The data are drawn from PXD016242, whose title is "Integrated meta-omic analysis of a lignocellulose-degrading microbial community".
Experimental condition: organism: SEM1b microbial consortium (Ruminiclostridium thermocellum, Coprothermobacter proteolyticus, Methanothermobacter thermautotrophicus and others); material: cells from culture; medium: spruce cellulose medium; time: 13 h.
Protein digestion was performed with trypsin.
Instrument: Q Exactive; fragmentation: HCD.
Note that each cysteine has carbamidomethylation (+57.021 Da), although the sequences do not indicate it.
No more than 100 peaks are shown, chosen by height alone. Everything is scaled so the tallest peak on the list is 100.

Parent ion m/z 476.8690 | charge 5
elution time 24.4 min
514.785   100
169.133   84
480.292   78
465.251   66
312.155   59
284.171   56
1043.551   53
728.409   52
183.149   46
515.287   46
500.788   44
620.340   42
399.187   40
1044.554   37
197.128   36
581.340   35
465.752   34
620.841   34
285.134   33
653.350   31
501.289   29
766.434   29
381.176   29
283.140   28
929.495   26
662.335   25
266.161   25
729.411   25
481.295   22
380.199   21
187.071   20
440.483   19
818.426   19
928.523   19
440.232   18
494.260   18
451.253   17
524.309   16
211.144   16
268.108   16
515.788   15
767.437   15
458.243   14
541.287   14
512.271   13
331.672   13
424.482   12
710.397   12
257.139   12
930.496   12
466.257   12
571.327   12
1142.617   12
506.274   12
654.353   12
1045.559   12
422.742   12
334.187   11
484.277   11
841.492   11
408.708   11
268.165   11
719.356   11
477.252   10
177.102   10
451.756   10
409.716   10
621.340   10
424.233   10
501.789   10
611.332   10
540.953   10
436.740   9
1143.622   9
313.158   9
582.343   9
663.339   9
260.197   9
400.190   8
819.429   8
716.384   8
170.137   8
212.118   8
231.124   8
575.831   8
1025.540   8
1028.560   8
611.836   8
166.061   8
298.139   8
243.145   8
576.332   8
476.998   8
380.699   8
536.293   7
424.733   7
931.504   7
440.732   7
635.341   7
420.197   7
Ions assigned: 284.17 (y2+), 480.29 (y4+), 581.34 (y5+), 728.41 (y6+), 841.49 (y7+), 928.52 (y8+), 1043.55 (y9+), 1142.62 (y10+), 620.34 (y11++), 243.15 (b2+), 662.34 (b6+), 331.67 (b6++), 436.74 (b8++), 929.50 (b9+), 465.25 (b9++), 1028.56 (b10+), 514.79 (b10++), 571.33 (b11++), 266.16 (y2-H2O+), 710.40 (y6-H2O+), 1025.54 (y9-H2O+), 506.27 (b10-NH3++), 169.13 (int. PV-CO), 183.15 (int. PI-CO), 197.13 (int. PV), 211.14 (int. PI), 268.17 (int. PIG), 283.14 (int. PGQ), 312.16 (int. PVD), 334.19 (int. PVH), 399.19 (int. PVDS), 420.20 (int. HPGQ), 512.27 (int. PVDSI), 170.14 (int. PV-CO iso1), 313.16 (int. PVD iso1), 400.19 (int. PVDS iso1), 465.75 (b9++ iso1), 466.26 (b9++ iso2), 481.30 (y4+ iso1), 515.29 (b10++ iso1), 515.79 (b10++ iso2), 582.34 (y5+ iso1), 620.84 (y11++ iso1), 621.34 (y11++ iso2), 663.34 (b6+ iso1), 729.41 (y6+ iso1), 930.50 (b9+ iso1), 931.50 (b9+ iso2), 1044.55 (y9+ iso1), 1045.56 (y9+ iso2), 1143.62 (y10+ iso1)
Peptide matches:
  NKHPGQPIGVIPVDSIFTPVHK (very strong)
Mods: none
Theoretical neutral mass: 2379.3063 Da
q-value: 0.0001
Source protein: DNA-directed RNA polymerase subunit alpha (rpoA, A3DJK1)
Observed mass: 2379.309 Da